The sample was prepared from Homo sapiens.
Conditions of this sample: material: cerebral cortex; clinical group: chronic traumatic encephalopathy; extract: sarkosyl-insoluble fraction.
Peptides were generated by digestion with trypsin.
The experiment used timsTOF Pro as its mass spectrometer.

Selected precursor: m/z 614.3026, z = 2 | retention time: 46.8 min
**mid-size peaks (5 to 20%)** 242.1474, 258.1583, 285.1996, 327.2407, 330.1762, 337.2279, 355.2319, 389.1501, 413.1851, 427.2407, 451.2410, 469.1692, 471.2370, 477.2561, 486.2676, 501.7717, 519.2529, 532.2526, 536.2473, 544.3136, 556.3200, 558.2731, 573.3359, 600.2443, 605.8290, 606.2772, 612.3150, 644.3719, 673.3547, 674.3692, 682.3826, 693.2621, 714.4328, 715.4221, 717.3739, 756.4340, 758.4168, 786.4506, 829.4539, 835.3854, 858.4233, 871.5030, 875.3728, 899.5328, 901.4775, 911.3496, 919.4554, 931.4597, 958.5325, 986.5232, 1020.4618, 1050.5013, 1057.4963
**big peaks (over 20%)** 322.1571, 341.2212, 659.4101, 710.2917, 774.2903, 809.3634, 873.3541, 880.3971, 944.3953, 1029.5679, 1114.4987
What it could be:
  IGLAVC[Propionamide]YDM[Oxidation]R 0.99
PTMs: propionamide on C6 and oxidation on M9
Monoisotopic mass: 1226.5788 Da
Precursor error: +9.7 ppm
Matched intensity: 51%
Observed mass: 1226.591 Da
Marked peaks: 322.1571 = y2 | 600.2443 = y4 | 774.2903 = y5 | 873.3541 = y6 | 944.3953 = y7 | 1057.4963 = y8 | 1114.4987 = y9 | 355.2319 = b4 | 258.1583 = y2-CH4SO | 536.2473 = y4-CH4SO | 710.2917 = y5-CH4SO | 809.3634 = y6-CH4SO | 880.3971 = y7-CH4SO | 1050.5013 = y9-CH4SO | 337.2279 = b4-H2O | 327.2407 = a4 | 242.1474 = internal-GLA